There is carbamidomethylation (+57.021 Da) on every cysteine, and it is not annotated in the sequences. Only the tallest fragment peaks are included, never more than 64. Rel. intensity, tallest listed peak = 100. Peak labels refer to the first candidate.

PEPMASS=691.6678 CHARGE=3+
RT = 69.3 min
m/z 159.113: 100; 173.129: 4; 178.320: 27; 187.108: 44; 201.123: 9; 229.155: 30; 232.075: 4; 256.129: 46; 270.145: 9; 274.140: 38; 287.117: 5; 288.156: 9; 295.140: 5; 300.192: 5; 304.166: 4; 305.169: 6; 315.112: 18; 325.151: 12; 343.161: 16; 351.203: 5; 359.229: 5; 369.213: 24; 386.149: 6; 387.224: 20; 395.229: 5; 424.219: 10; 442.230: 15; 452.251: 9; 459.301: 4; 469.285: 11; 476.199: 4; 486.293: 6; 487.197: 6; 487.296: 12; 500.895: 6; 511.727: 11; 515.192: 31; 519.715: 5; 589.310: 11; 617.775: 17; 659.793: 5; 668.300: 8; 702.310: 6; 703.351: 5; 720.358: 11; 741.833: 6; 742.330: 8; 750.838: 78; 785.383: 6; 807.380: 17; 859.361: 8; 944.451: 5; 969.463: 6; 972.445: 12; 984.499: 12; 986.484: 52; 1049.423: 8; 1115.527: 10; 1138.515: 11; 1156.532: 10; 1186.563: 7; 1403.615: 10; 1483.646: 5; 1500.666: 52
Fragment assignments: 159.11 is a(2)+ | 187.11 is b(2)+ | 232.08 is internal-CA | 256.13 is b(3)-H2O+ | 274.14 is b(3)+ | 300.19 is internal-SVL | 315.11 is internal-PGC | 343.16 is b(4)-H2O+ | 386.15 is internal-PGCA | 387.22 is internal-SSVL | 395.23 is y(3)+ | 442.23 is b(5)-H2O+ | 452.25 is y(4)+ | 515.19 is internal-PGCAE | 589.31 is y(5)+ | 702.31 is y(12)++ | 703.35 is y(6)+ | 720.36 is internal-PWNHGK | 741.83 is y(13)-H2O++ | 742.33 is y(13)-NH3++ | 750.84 is y(13)++ | 807.38 is y(14)++ | 969.46 is y(8)-NH3+ | 986.48 is y(8)+ | 1115.53 is y(9)+ | 1186.56 is y(10)+ | 1403.62 is y(12)+ | 1483.65 is y(13)-NH3+ | 1500.67 is y(13)+
Top candidate: SVSSVLPGCAEPWNHGKTF [99%]
Chemical formula: C92H137N25O28S
Theoretical neutral mass: 2071.9786 Da
Share of listed intensity explained: 66%
Cleavages seen: 12 of 18
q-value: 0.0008
Protein's organism: Homo sapiens
Neutral mass: 2071.982 Da
Stretches of unproven order: S1-V2, S4-V5, G8-C9, P12-W13, K17-F19

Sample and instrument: Sample organism: Homo sapiens. Sample conditions: method: Orbitrap Fusion Lumos, chymotrypsin digest, EThcD. Peptides were produced with chymotrypsin as the protease. Precursors were fragmented using HCD.